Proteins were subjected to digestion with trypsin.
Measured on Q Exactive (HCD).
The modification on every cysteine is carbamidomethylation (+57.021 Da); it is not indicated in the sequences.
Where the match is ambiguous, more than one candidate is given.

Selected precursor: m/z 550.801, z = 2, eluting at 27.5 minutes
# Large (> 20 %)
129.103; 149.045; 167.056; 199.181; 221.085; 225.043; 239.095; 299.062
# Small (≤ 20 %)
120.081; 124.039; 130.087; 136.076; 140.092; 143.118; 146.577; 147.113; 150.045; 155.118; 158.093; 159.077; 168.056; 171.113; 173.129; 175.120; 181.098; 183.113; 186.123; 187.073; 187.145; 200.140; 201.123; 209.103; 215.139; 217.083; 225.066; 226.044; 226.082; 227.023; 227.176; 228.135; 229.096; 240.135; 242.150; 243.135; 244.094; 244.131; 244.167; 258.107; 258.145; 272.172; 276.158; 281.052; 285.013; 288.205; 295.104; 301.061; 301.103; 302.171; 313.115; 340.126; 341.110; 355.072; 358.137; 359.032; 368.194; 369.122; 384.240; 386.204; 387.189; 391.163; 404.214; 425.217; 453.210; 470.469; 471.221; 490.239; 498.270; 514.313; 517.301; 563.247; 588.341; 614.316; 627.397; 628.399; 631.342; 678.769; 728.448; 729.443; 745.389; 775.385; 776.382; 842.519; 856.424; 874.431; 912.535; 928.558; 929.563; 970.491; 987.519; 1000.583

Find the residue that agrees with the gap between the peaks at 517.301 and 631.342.
The gap amounts to 114.041; the matching residue is asparagine (N) at residue mass 114.043.

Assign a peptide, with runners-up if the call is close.
ILENNLQEK
Confidence: high, 99%
Lower-ranked matches: -

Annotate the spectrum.
y1-H2O at 129.10 | y1-NH3 at 130.09 | y1 at 147.11 | a2 at 199.18 | b2 at 227.18 | y2-H2O at 258.15 | y2 at 276.16 | y3-H2O at 386.20 | y3-NH3 at 387.19 | y3 at 404.21 | y4 at 517.30 | y5-NH3 at 614.32 | y5 at 631.34 | y6 at 745.39 | y7-H2O at 856.42 | y7 at 874.43 | y8-NH3 at 970.49 | y8 at 987.52

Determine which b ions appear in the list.
b2.